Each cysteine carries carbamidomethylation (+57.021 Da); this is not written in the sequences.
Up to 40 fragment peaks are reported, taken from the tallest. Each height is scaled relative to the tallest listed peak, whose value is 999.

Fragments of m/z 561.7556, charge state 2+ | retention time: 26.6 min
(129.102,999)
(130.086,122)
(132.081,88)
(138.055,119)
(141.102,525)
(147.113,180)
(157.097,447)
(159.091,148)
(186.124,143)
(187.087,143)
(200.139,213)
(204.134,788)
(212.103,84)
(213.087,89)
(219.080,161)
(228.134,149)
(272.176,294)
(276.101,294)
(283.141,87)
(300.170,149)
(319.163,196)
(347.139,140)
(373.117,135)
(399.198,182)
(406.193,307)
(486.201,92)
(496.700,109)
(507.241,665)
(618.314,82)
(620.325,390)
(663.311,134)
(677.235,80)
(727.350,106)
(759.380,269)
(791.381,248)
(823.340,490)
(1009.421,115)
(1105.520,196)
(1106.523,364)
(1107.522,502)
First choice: LWCTYHDK (secure, 99%)
Precursor mass error: +0.2 ppm
Explained intensity: 29%
Bond coverage: 5 of 7
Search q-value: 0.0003
Order taken from the database: T4-Y5, H6-D7
Ion assignments: {"129.102": "y1-H2O+", "130.086": "y1-NH3+", "147.113": "y1+", "159.091": "W immonium", "272.176": "a2+", "300.170": "b2+", "399.198": "y3+", "496.700": "y7-NH3++", "663.311": "y5+", "823.340": "y6+", "1009.421": "y7+"}

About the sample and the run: Origin (species): Bos taurus. Conditions of this sample: material: lens cortex (laser capture microdissected). Proteolysis: trypsin. Instrument: Q Exactive Plus (fragmentation by HCD).